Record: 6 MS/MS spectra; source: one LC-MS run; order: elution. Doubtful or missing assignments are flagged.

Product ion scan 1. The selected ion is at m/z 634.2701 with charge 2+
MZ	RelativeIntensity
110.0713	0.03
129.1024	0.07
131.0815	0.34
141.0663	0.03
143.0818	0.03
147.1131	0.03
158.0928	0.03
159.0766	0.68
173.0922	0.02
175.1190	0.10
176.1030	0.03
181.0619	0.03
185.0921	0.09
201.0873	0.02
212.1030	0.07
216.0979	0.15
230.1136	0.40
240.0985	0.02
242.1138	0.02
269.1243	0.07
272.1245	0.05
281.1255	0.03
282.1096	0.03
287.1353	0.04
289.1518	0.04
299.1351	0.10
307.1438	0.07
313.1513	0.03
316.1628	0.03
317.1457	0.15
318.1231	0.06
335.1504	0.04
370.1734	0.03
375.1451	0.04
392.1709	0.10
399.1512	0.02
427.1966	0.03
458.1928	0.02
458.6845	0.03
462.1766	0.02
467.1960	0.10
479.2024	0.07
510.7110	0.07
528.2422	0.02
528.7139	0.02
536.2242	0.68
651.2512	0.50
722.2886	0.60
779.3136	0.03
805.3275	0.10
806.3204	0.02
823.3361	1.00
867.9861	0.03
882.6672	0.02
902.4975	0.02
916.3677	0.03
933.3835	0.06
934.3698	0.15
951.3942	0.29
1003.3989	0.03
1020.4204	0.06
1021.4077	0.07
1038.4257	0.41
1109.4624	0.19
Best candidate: SAASQTADGSGC(+57.02)R - 99%
Fragment ions: 131.0815: a2; 141.0663: b2-H2O; 143.0818: int AA; 158.0928: y1-NH3; 159.0766: b2; 173.0922: int TA; 175.1190: y1; 212.1030: b3-H2O; 216.0979: int SQ; 230.1136: b3; 269.1243: int ASQ-H2O; 287.1353: int ASQ; 289.1518: a4; 299.1351: b4-H2O; 317.1457: b4; 318.1231: y2-NH3; 335.1504: y2; 375.1451: y3-NH3; 392.1709: y3; 427.1966: b5-H2O; 462.1766: y4-NH3; 467.1960: y9-H2O 2+; 479.2024: y4; 510.7110: y10-H2O 2+; 528.2422: b6-H2O; 536.2242: y5; 651.2512: y6; 722.2886: y7; 805.3275: y8-H2O; 823.3361: y8; 916.3677: b11-NH3; 933.3835: b11; 934.3698: y9-NH3; 951.3942: y9; 1020.4204: y10-H2O; 1021.4077: y10-NH3; 1038.4257: y10; 1109.4624: y11

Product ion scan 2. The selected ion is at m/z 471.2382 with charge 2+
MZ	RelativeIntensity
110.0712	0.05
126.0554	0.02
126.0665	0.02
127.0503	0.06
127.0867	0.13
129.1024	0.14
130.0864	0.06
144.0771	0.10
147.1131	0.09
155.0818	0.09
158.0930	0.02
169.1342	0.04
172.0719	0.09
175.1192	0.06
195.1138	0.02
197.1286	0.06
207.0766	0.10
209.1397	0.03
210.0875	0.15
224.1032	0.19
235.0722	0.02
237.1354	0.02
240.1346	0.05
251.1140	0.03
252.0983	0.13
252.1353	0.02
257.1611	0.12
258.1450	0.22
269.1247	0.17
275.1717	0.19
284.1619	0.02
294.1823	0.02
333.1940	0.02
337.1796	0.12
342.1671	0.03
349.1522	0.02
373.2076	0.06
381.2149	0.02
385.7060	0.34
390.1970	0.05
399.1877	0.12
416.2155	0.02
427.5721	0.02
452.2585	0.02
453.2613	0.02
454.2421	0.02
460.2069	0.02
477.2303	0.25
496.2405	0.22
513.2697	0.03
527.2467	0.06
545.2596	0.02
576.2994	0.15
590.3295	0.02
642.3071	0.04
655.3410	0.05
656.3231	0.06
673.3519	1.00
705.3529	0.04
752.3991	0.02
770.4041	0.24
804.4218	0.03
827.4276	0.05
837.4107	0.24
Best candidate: NGPPVSDQK - 99%
Fragment ions: 127.0867: int GP-CO; 129.1024: y1-H2O; 130.0864: y1-NH3; 144.0771: a2; 147.1131: y1; 155.0818: int GP; 169.1342: int PV-CO; 172.0719: b2; 195.1138: int PP; 197.1286: int PV; 251.1140: b3-H2O; 252.0983: b3-NH3; 252.1353: int GPP; 257.1611: y2-H2O; 258.1450: y2-NH3; 269.1247: b3; 275.1717: y2; 284.1619: int PVS; 294.1823: int PPV; 337.1796: y6 2+; 349.1522: b4-NH3; 381.2149: int PPVS; 385.7060: y7 2+; 390.1970: y3; 399.1877: int PVSD; 460.2069: y4-NH3; 477.2303: y4; 496.2405: int PPVSD; 527.2467: int PVSDQ; 576.2994: y5; 655.3410: y6-H2O; 656.3231: y6-NH3; 673.3519: y6; 752.3991: y7-H2O; 770.4041: y7; 827.4276: y8

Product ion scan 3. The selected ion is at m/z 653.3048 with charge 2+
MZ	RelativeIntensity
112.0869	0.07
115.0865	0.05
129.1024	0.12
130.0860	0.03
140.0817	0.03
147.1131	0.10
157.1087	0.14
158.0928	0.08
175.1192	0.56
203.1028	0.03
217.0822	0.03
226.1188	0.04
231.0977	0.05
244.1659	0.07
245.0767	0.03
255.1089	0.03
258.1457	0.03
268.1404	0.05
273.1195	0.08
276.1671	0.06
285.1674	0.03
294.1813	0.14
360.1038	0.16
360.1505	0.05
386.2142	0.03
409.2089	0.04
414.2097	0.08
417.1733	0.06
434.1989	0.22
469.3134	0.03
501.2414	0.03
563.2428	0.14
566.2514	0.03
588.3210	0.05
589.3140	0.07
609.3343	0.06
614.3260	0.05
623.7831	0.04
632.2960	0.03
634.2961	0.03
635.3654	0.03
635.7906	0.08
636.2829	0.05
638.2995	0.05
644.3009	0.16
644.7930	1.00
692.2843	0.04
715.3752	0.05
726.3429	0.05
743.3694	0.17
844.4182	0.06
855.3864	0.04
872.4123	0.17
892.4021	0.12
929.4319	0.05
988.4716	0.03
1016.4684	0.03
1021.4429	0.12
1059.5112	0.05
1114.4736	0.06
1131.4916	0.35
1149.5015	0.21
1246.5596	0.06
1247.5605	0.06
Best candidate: RQESLEEGSDR - 99%
Fragment ions: 112.0869: imm R-NH3; 157.1087: y1-H2O; 158.0928: y1-NH3; 175.1192: y1; 217.0822: int ES; 268.1404: b2-NH3; 273.1195: y2-NH3; 285.1674: b2; 360.1505: y3-NH3; 386.2142: a3; 414.2097: b3; 417.1733: y4-NH3; 434.1989: y4; 501.2414: b4; 563.2428: y5; 566.2514: b10 2+; 614.3260: b5; 644.3009: precursor-H2O 2+; 644.7930: precursor-NH3 2+; 692.2843: y6; 715.3752: a6; 726.3429: b6-NH3; 743.3694: b6; 844.4182: a7; 855.3864: b7-NH3; 872.4123: b7; 892.4021: y8; 929.4319: b8; 988.4716: a9; 1016.4684: b9; 1021.4429: y9; 1114.4736: b10-NH3; 1131.4916: b10; 1149.5015: y10

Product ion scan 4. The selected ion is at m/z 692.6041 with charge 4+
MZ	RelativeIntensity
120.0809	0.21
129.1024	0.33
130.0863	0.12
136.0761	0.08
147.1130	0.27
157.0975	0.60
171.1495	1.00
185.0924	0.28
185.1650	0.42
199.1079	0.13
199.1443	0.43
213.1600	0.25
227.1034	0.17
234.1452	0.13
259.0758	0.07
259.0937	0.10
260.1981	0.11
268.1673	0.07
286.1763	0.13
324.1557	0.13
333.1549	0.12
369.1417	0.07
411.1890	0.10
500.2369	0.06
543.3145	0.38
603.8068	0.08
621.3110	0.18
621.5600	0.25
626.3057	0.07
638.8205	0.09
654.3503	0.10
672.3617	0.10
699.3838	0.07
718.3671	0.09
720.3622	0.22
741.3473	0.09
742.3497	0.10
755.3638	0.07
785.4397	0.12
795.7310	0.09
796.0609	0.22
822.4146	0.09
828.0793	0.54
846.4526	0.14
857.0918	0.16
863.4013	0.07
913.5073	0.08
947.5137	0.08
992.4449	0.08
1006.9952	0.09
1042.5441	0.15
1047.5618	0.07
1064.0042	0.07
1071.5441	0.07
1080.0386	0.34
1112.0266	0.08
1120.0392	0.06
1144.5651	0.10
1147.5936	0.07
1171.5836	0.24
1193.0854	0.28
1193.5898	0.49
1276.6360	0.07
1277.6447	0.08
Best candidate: VVSPPEPEKEEAAKEEATKEEEAIK - 99%
Fragment ions: 129.1024: y1-H2O; 130.0863: y1-NH3; 147.1130: y1; 171.1495: a2; 199.1443: b2; 260.1981: y2; 268.1673: b3-H2O; 286.1763: b3; 324.1557: int PPE; 411.1890: int SPPE; 621.3110: y22 4+; 621.5600: y22 4+ isotope; 638.8205: y11 2+; 718.3671: y6; 720.3622: y19 3+; 795.7310: y21 3+; 796.0609: y21 3+ isotope; 828.0793: y22 3+; 846.4526: y7; 857.0918: y23 3+; 947.5137: y8; 1071.5441: y19-NH3 2+; 1080.0386: y19 2+; 1144.5651: y20 2+; 1147.5936: y10; 1193.0854: y21 2+; 1193.5898: y21 2+ isotope; 1276.6360: y11; 1277.6447: y11 isotope

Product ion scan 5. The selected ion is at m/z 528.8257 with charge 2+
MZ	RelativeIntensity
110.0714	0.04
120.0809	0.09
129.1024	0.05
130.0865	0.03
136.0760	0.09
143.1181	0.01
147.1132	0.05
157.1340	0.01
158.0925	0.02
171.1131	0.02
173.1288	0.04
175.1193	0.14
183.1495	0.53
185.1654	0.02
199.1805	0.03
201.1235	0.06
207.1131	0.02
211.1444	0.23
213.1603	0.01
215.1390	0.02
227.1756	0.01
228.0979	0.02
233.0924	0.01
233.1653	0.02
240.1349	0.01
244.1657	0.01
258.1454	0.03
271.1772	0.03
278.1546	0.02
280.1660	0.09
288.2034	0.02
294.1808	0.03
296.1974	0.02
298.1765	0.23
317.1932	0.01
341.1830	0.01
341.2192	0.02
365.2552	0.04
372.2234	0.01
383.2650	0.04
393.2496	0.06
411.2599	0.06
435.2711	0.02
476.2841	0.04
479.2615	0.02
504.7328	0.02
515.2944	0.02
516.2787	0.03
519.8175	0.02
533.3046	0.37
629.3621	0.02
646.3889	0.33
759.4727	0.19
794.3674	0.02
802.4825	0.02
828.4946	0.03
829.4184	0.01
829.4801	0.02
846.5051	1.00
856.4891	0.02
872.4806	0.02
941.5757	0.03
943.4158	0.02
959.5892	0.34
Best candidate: PLSLIGSTLR - 99%
Fragment ions: 143.1181: int IG-CO; 158.0925: y1-NH3; 171.1131: int IG; 173.1288: int LS-CO; 175.1193: y1; 183.1495: a2; 199.1805: int LI-CO; 201.1235: int LS; 211.1444: b2; 215.1390: int TL; 227.1756: int LI; 240.1349: int IGS-H2O; 258.1454: int IGS; 271.1772: y2-NH3; 280.1660: b3-H2O; 288.2034: y2; 298.1765: b3; 372.2234: y3-NH3; 383.2650: a4; 393.2496: b4-H2O; 411.2599: b4; 476.2841: y4; 515.2944: y5-H2O; 516.2787: y5-NH3; 519.8175: precursor-H2O 2+; 533.3046: y5; 629.3621: y6-NH3; 646.3889: y6; 759.4727: y7; 828.4946: y8-H2O; 829.4801: y8-NH3; 846.5051: y8; 941.5757: y9-H2O; 959.5892: y9

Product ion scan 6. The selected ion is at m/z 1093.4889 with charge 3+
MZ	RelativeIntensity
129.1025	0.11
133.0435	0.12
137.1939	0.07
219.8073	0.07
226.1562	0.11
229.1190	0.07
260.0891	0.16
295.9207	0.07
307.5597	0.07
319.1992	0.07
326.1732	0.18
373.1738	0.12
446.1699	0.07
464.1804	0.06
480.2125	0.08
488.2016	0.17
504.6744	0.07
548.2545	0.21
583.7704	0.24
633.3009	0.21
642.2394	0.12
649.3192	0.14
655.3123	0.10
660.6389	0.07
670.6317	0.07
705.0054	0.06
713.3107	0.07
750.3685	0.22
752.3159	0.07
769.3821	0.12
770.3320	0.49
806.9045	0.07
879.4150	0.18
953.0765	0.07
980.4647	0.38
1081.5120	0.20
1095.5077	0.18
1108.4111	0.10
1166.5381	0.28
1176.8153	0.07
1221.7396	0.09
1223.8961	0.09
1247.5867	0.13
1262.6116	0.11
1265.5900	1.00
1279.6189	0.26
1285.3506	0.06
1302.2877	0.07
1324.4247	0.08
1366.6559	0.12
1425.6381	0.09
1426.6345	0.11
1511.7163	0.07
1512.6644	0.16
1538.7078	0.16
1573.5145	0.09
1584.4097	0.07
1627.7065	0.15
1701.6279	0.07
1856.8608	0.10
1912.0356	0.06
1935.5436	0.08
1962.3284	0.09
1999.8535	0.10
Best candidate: KPADDQDPIDALSGDLDSC(+57.02)PSTTETSQN(+0.98)TAK - 65%; alternatively KPADDQDPIDALSGDLDSC(+57.02)PSTTETSQ(+0.98)NTAK - 35%
The site of the modification is ambiguous.
Fragment ions, taking the likeliest candidate: 129.1025: y1-H2O; 133.0435: imm C(cam); 226.1562: b2; 229.1190: int ID; 260.0891: int SGD; 319.1992: y3; 326.1732: int DPI; 373.1738: int LSGD; 446.1699: int C(+57.02)PST; 548.2545: b10 2+; 583.7704: b11 2+; 633.3009: y12 2+; 642.2394: int PADDQD; 649.3192: y6; 655.3123: b6; 713.3107: y13 2+; 750.3685: y7; 752.3159: b7-H2O; 770.3320: b7; 879.4150: y8; 980.4647: b9; 1081.5120: y10; 1095.5077: b10; 1166.5381: b11; 1247.5867: y12-H2O; 1262.6116: b12-NH3; 1265.5900: y12; 1279.6189: b12; 1366.6559: b13; 1425.6381: y13; 1426.6345: y13 isotope; 1512.6644: y14; 1538.7078: b15; 1627.7065: y15; 1999.8535: y19

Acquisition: In terms of species, the sample is from Homo sapiens. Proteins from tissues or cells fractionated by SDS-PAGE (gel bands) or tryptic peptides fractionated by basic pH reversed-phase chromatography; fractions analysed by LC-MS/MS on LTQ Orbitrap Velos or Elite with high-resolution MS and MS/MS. Sample conditions: clinical group: histologically normal; time: adult; material: natural killer cells; extract: SDS-PAGE gel protein fractionation; method: gel fractionation, LTQ Orbitrap Elite; fraction: 07. Proteolysis: trypsin. These are HCD spectra.